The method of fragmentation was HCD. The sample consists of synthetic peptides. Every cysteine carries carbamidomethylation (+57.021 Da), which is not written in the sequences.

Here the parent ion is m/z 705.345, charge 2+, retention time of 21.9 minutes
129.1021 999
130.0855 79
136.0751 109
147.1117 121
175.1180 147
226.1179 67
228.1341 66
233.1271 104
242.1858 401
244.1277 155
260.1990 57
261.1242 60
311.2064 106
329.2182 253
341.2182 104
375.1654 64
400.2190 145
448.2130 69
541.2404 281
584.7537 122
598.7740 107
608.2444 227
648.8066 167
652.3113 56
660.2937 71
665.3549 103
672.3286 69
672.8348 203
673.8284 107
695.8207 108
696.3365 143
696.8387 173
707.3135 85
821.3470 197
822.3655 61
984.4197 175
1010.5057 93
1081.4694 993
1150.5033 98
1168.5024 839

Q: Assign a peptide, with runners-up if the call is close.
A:
1. LKSPYNVCSGER [high]

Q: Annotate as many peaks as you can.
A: [(136.0751, "immonium Y"), (175.1180, "y1"), (233.1271, "internal-PY-CO"), (242.1858, "b2"), (261.1242, "internal-PY"), (311.2064, "b3-H2O"), (329.2182, "b3"), (375.1654, "internal-PYN"), (448.2130, "y4"), (541.2404, "y9^2"), (584.7537, "y10^2"), (608.2444, "y5"), (648.8066, "y11^2"), (696.3365, "p-H2O^2"), (696.8387, "p-NH3^2"), (707.3135, "y6"), (821.3470, "y7"), (984.4197, "y8"), (1081.4694, "y9"), (1150.5033, "y10-H2O"), (1168.5024, "y10")]

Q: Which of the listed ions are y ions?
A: y1, y4, y5, y6, y7, y8, y9, y10 and y11.

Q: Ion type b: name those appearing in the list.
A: b2 and b3.